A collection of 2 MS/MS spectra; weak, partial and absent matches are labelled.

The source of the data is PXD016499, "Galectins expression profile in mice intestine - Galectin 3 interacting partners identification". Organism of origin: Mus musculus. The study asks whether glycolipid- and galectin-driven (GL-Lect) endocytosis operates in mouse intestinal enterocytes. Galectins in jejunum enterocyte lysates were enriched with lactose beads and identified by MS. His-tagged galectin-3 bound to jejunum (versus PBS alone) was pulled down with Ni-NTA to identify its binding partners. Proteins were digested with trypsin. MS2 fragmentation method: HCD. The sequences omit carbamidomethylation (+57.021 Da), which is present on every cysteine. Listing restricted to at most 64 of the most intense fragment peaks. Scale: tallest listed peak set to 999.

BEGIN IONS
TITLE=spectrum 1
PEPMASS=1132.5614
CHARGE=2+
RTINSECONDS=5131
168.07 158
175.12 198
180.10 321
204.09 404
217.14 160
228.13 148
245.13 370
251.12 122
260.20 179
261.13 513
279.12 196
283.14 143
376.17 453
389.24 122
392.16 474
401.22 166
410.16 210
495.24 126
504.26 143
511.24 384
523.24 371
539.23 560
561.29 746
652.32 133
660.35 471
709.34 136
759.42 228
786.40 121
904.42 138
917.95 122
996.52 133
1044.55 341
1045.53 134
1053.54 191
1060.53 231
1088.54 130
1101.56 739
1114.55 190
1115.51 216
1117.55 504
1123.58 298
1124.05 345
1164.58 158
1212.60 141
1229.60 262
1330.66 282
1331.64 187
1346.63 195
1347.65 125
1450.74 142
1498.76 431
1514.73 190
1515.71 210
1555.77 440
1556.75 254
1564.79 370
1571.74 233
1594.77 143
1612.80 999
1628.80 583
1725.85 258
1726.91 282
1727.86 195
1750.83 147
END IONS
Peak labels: 260.20 y2+, 389.24 y3+, 504.26 y4+, 561.29 y5+, 660.35 y6+, 759.42 y7+, 1044.55 y10+, 1101.56 y11+, 1229.60 y12+, 1330.66 y13+, 1498.76 y15+, 1555.77 y16+, 1612.80 y17+, 261.13 b2+, 392.16 b3+, 539.23 b4+, 652.32 b5+, 709.34 b6+, 1212.60 y12-NH3+, 1594.77 y17-H2O+, 511.24 a4+, 1124.05 parent-NH3++, 228.13 internal IGG, 251.12 internal MF-CO, 279.12 internal MF, 283.14 internal QGP
Shortlist:
- IM(ox)MFIGGPATQGPGMVVGDELK, likely, 65%
- IMM(ox)FIGGPATQGPGMVVGDELK, long shot, 35%
Species: Mus musculus

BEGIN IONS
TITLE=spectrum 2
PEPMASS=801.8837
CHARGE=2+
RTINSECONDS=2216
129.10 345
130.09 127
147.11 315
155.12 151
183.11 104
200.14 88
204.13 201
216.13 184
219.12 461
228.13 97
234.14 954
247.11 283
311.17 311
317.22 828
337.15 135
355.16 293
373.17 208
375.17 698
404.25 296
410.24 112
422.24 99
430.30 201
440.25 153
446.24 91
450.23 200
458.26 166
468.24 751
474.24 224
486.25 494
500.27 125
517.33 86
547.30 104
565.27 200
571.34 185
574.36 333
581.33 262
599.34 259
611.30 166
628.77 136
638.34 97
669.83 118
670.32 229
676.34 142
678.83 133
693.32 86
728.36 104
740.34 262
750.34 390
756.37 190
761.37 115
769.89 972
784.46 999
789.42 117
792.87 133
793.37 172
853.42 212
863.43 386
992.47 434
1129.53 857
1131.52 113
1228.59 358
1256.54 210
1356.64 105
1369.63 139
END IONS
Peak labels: 147.11 y1+, 234.14 y2+, 404.25 y4+, 693.32 y6+, 750.34 y7+, 863.43 y8+, 992.47 y9+, 1129.53 y10+, 565.27 y10++, 1228.59 y11+, 678.83 y12++, 728.36 y13++, 247.11 b2+, 375.17 b3+, 474.24 b4+, 611.30 b5+, 740.34 b6+, 853.42 b7+, 1256.54 b11+, 628.77 b11++, 1369.63 b12+, 129.10 y1-H2O+, 130.09 y1-NH3+, 216.13 y2-H2O+, 669.83 y12-H2O++, 670.32 y12-NH3++, 183.11 b2-CH4SO+, 311.17 b3-CH4SO+, 410.24 b4-CH4SO+, 547.30 b5-CH4SO+, 676.34 b6-CH4SO+, 789.42 b7-CH4SO+, 219.12 a2+, 446.24 a4+, 769.89 parent-CH4SO++, 792.87 parent-H2O++, 793.37 parent-NH3++, 200.14 internal VQ-CO, 228.13 internal VQ
Shortlist:
- M(ox)VQVHELGCEGISK, near certain, 99%
Intensity explained: 61% | Species: Mus musculus | Residues whose order the peaks leave open: C9-E10